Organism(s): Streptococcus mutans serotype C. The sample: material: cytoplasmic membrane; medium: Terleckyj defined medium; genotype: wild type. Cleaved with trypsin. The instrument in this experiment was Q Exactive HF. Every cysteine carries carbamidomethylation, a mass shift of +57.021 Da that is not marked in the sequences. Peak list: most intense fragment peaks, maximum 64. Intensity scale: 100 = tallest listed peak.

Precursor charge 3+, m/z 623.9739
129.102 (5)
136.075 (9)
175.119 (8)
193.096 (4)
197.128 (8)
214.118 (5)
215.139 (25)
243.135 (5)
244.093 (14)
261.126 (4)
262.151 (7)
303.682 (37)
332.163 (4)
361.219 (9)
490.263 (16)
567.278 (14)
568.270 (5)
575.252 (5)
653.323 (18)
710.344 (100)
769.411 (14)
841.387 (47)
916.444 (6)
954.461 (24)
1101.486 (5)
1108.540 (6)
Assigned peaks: y6 at 710.344, y7 at 841.387, a2 at 215.139, y8 at 954.461, y5 at 653.323, y4 at 490.263, int(NE) at 244.093, b7 at 769.411, b5-H2O at 567.278, immonium Y at 136.075, y3 at 361.219, y1 at 175.119, y2 at 262.151, y10-CH4SO at 1108.540, b8 at 916.444, b5-NH3 at 568.270, b2 at 243.135, int(VN) at 214.118, int(M[Oxidation]L) at 261.126, int(IAM[Oxidation]) at 332.163
Proposed peptide: ELVNEIAM[Oxidation]LMGYEVSR (confidence 99%)
Theoretical neutral mass: 1868.9012 Da
Error: -0.7 ppm
Species: Streptococcus mutans
Residues whose order the peaks leave open: E1-L2, V3-A7